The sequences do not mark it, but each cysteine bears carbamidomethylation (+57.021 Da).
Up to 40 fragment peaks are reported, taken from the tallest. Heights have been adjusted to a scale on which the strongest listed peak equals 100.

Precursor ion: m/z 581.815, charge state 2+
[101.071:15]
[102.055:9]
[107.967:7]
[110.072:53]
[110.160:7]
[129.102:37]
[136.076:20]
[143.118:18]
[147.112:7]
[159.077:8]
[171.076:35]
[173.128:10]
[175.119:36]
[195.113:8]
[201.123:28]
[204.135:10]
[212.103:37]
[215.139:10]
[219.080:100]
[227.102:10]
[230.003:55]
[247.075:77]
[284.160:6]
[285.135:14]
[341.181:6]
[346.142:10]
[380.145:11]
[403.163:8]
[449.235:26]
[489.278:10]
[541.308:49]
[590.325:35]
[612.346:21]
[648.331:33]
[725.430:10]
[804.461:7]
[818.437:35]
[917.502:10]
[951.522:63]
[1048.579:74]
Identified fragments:
- y1 +R, 175.119
- y5, 541.308
- y6 +A, 612.346
- y7 +L, 725.430
- y9 +PE, 951.522
- y10 +P, 1048.579
- b3 +GGP, 212.103
- imm(E), 102.055
Candidate sequences:
1) GGPPELAPTPAR (prob. 0.99)
Theoretical neutral mass: 1161.6142 Da
Matched intensity: 29%
Protein match: Protein sprouty homolog 4 (Spry4, Q9WTP2)
Residues: 70-81
Precursor neutral mass: 1161.615 Da
Stretches of unproven order: P4-E5, P8-A11

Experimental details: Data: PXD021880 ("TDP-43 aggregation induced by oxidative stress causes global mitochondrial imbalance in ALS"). Species: Mus musculus. The digest was prepared with trypsin. The measurements were made on Q Exactive HF. Note that fragments of known charge are reported as if singly charged.